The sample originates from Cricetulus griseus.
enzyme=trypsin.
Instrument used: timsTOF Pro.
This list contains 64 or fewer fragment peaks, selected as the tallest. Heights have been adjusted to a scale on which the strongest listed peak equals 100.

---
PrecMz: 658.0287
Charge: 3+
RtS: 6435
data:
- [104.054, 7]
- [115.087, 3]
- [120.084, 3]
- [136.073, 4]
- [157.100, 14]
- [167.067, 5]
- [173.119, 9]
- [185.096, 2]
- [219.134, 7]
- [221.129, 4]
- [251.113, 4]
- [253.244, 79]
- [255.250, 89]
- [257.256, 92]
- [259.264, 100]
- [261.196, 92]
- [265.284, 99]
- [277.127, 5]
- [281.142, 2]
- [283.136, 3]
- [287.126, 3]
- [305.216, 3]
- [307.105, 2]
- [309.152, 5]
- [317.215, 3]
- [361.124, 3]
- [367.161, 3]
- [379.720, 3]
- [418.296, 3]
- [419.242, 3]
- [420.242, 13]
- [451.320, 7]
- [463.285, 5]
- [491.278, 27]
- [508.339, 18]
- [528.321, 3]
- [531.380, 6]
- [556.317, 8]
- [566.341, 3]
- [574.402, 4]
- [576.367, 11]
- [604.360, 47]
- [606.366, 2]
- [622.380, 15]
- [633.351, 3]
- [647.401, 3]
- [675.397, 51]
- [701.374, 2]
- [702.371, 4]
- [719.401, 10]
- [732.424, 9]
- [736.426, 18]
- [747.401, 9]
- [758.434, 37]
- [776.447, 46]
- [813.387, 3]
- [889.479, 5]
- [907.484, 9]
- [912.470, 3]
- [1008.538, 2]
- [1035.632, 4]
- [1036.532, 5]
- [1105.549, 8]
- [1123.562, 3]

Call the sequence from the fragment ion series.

With m/z 658.0287 and charge 3+, the precursor has a neutral mass of 1971.064 Da.

y fragments, read from the C-terminus, starting with one water and one proton (19.018):
y1 451.320: +432.302 = K(+304.21)
y2 508.339: +57.019 = G
y3 622.380: +114.041 = N
y4 736.426: +114.046 = N
Spacing between the final y ion and MH+: 1235.65 = a gap that this step does not resolve

b series read N-terminus first; origin at a proton (1.007):
b1 420.242: +419.235 = D with the terminal +304.21
b2 491.278: +71.036 = A
b3 604.360: +113.082 = L/I
b4 675.397: +71.037 = A
b5 776.447: +101.050 = T
b6 907.484: +131.037 = M
b7 1036.532: +129.048 = E
b8 1123.562: +87.030 = S

Joining the ladders at b 1123.562 and y 736.426: 113.09 = L/I

The matched peptide is [+304.2071]-DAIATMESINNGK[+304.2071], calculated mass 1971.059 Da. Note that the steps do not separate L from I.

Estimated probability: 0.99
Interpreted peaks: 451.320: y1 +K[+304.2071]; 508.339: y2 +G; 622.380: y3 +N; 736.426: y4 +N; 420.242: b1 +[+304.2071]-D; 491.278: b2 +A; 604.360: b3 +I; 675.397: b4 +A; 776.447: b5 +T; 907.484: b6 +M; 1036.532: b7 +E; 1123.562: b8 +S; 719.401: y4-NH3; 758.434: b5-H2O; 889.479: b6-H2O; 1105.549: b8-H2O; 463.285: a2; 576.367: a3; 647.401: a4; 1008.538: a7; 104.054: M immonium; 305.216: intact tag